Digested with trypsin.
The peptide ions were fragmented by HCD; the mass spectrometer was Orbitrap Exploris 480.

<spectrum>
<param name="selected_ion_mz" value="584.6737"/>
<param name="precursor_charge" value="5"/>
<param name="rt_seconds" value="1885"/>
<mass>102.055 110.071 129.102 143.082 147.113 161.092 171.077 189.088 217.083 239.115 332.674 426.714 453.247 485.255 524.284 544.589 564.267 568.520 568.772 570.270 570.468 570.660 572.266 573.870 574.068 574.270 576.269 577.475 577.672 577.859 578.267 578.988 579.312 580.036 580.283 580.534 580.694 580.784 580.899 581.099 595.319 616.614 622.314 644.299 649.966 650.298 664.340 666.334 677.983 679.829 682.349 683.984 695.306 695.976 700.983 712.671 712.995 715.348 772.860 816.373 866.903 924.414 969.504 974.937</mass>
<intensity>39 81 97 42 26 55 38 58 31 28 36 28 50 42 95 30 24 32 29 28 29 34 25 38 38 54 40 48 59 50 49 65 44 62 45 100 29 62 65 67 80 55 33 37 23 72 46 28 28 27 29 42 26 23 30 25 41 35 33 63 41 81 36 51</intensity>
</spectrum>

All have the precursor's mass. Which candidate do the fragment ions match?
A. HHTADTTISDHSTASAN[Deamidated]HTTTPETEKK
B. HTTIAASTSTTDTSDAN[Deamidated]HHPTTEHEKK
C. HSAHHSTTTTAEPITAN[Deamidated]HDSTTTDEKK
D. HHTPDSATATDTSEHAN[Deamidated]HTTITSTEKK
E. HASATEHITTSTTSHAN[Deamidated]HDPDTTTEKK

B fits best. Matched b and y ions stand at 1 for A, 22 for B, 1 for C, 3 for D and 2 for E.

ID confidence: 0.98
Fragment ions: 129.10: y1-H2O; 524.28: b5; 110.07: imm. H; 924.41: y16^2+; 595.32: b6; 650.30: y17^3+; 816.37: y14^2+; 189.09: ST internal; 616.61: y16^3+; 161.09: ST-CO internal; 974.94: y17^2+; 453.25: b4; 578.27: y15^3+; 664.34: b7-H2O; 683.98: y18^3+; 485.26: y8^2+; 143.08: AA internal; 713.00: y19^3+; 866.90: y15^2+; 102.06: imm. E; 171.08: ST-H2O internal; 332.67: b7-H2O^2+; 969.50: y8; 715.35: y12^2+; 772.86: y13^2+; 622.31: y10^2+; 217.08: TD internal; 544.59: y14^3+; 682.35: b7; 239.12: b2; 426.71: b9-H2O^2+; 679.83: y11^2+; 147.11: y1; 695.31: PTTEHE internal